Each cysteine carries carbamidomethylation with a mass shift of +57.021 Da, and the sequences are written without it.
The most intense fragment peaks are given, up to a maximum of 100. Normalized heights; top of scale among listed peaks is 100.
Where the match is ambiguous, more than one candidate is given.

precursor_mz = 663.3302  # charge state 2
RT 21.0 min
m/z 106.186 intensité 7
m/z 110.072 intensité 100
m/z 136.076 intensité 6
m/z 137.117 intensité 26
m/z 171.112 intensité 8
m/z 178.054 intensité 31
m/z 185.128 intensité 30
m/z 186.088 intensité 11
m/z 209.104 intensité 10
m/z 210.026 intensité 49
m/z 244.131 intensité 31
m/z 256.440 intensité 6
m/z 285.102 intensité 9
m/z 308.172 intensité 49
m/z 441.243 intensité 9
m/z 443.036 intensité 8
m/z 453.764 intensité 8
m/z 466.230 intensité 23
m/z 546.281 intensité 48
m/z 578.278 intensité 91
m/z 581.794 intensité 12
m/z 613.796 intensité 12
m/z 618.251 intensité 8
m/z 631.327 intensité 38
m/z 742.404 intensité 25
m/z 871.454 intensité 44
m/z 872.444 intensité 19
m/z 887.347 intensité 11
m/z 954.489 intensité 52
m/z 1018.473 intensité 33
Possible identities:
  VAHM[+15.9949]ETSLGQAR[+10.0083]: 99%
PTMs: oxidation on M4 and a heavy SILAC label on R12; Molecular formula: C47[13C]6H90N14[15N]4O19S; Calculated monoisotopic mass: 1324.6433 Da; Precursor mass error: +1.9 ppm; Bonds covered: 7 of 11; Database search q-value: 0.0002; Protein: Nestin (NES, P48681); Observed mass: 1324.646 Da; Residues the ladder does not order: T6-L8, G9-A11
Labelled peaks: immonium H at 110.072, b2 at 171.112, y1 at 185.128, int GQ at 186.088, int AH at 209.104, int HM[+15.9949] at 285.102, b3 at 308.172, y4 at 441.243, y10²⁺ at 578.278, y11-CH4SO²⁺ at 581.794, y11²⁺ at 613.796, parent-CH4SO²⁺ at 631.327, y7 at 742.404, y8 at 871.454, y9-CH4SO at 954.489, y9 at 1018.473

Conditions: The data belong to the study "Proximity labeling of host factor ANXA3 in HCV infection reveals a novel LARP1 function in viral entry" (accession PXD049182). Sample conditions: organism: Homo sapiens; hepatitis C virus; strain: Huh7.5; material: cell lysate streptavidin pull-down; extract: biotinylated proteins, streptavidin enrichment, in-gel trypsin digest. Protease used: trypsin. Recorded with HCD fragmentation (instrument: Q Exactive).